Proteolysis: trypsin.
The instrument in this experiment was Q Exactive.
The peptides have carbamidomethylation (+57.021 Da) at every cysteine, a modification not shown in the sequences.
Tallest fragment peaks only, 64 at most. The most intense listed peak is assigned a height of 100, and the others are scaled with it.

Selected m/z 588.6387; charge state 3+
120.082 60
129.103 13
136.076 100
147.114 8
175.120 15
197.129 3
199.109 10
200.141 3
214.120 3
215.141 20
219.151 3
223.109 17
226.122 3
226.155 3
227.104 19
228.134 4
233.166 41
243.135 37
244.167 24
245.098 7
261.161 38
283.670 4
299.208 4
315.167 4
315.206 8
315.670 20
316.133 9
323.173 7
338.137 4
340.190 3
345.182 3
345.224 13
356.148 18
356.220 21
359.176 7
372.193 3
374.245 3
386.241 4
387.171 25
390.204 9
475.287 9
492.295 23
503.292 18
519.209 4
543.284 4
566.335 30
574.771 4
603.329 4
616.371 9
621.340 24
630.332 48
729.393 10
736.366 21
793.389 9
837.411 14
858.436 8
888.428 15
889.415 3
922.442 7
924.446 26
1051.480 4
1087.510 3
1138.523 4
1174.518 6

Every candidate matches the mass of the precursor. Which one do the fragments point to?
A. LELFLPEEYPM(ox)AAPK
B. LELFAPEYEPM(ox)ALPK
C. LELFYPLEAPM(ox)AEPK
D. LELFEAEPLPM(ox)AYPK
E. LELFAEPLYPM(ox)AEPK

The peptide is LELFLPEEYPM(ox)AAPK (A). Matched b and y fragment ions: 14 for A, 5 for B, 6 for C, 5 for D and 5 for E.

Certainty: 0.99
Marked peaks: y1 = 147.114; y2 = 244.167; y3 = 315.206; y4 = 386.241; y6 = 630.332; y6++ = 315.670; y7 = 793.389; y8 = 922.442; y9 = 1051.480; y10++ = 574.771; b2 = 243.135; b3 = 356.220; b4 = 503.292; b5 = 616.371; y1-H2O = 129.103; y2-H2O = 226.155; y6-CH4SO = 566.335; y6-CH4SO++ = 283.670; y7-CH4SO = 729.393; y8-CH4SO = 858.436; a2 = 215.141; int(PE-CO) = 199.109; int(PE) = 227.104; int(LF-CO) = 233.166; int(PM(ox)) = 245.098; int(LF) = 261.161; int(PM(ox)A) = 316.133; int(PEE-H2O) = 338.137; int(LPE) = 340.190; int(PEE) = 356.148; int(ELF-H2O) = 372.193; int(LFL) = 374.245; int(PM(ox)AA) = 387.171; int(ELF) = 390.204; int(PEEY) = 519.209; F immonium = 120.082; Y immonium = 136.076